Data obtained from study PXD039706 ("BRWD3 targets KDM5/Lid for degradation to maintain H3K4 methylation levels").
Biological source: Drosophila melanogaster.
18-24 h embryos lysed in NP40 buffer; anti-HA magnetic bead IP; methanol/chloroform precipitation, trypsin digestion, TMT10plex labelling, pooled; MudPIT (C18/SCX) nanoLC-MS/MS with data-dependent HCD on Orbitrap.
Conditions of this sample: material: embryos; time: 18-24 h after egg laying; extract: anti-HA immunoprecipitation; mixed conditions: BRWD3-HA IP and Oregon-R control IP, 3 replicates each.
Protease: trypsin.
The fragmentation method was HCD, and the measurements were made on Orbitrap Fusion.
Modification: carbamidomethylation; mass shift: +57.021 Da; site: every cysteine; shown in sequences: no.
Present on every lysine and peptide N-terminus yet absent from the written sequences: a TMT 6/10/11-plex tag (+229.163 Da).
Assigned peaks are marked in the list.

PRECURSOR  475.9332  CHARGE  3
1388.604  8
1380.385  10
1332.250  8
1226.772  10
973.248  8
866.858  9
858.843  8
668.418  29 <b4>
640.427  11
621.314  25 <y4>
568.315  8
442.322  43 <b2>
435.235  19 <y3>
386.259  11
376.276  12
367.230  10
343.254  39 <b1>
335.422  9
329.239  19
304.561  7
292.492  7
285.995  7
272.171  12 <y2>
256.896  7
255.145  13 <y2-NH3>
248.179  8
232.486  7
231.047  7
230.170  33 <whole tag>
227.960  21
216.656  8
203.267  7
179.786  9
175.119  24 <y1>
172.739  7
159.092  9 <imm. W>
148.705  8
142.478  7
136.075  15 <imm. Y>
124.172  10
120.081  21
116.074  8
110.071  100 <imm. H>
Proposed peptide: LVPEHWYPR
Certainty: high, 99%
Other possibilities: nothing close
Mods: only the fixed ones | Calculated monoisotopic mass: 1424.7768 Da | Mass error: +0.7 ppm | Cleavages seen: 7 of 8 | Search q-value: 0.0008 | Observed mass: 1424.778 Da | Order not shown by the fragments: P3-E4